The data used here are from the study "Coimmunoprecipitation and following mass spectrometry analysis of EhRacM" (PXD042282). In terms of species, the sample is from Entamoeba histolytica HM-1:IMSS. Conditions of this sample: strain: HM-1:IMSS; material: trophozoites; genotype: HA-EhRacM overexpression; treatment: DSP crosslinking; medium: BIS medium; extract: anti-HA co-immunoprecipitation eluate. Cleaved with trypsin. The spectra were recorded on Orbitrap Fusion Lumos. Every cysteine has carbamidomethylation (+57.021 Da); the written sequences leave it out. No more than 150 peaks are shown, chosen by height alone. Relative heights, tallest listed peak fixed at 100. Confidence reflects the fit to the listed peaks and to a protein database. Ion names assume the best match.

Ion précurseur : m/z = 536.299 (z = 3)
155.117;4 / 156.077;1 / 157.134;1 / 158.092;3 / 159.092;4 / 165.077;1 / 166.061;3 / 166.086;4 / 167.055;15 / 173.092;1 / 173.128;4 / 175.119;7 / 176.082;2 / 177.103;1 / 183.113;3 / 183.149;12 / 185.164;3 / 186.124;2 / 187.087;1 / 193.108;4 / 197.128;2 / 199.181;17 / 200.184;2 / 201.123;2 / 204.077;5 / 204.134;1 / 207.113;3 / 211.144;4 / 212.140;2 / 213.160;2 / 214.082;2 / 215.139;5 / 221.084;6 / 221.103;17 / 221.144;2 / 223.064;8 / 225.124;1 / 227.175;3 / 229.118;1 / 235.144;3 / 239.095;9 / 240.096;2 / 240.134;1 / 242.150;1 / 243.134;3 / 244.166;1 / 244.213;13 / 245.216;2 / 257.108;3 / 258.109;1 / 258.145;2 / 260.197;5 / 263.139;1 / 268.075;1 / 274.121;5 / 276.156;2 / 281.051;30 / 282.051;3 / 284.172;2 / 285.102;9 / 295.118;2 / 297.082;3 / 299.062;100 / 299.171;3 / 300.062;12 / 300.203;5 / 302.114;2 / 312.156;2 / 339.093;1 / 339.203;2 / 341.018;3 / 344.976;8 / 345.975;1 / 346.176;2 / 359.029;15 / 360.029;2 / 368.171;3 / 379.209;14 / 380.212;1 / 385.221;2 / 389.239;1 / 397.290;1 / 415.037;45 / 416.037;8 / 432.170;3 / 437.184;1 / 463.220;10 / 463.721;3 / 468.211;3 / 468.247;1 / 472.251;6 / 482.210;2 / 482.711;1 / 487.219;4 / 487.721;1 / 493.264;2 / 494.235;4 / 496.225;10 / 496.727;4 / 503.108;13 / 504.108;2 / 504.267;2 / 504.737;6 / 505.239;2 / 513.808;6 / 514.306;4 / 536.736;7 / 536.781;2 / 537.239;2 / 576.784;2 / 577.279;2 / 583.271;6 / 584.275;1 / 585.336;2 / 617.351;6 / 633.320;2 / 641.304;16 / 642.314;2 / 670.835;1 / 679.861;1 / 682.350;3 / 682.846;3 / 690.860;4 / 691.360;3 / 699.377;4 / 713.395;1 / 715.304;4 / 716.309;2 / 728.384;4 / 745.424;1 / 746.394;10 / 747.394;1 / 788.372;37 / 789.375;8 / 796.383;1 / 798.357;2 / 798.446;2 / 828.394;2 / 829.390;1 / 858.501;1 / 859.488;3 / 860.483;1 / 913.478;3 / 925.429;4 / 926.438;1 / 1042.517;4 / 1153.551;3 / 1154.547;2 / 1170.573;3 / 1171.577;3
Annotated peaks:
- 199.181: a2
- 200.184: a2+i
- 227.175: b2
- 284.172: y2
- 385.221: y3
- 472.251: y4
- 576.784: y10-H2O(2+)
- 585.336: y5
- 682.350: y6-NH3
- 690.860: y12(2+)
- 691.360: y12(2+)+i
- 699.377: y6
- 798.446: y7
- 913.478: y8
- 1042.517: y9
- 1153.551: y10-NH3
- 1154.547: y10-NH3+i
- 1170.573: y10
- 1171.577: y10+i
Possible peptides:
* IIPIQEDVNISTHK, 90%
Chemical formula: C71H119N19O23
Theoretical neutral mass: 1605.8726 Da
Share of listed intensity explained: 9%
Cleavages seen: 10 of 13
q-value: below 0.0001
Organism: Entamoeba histolytica
Precursor neutral mass: 1605.875 Da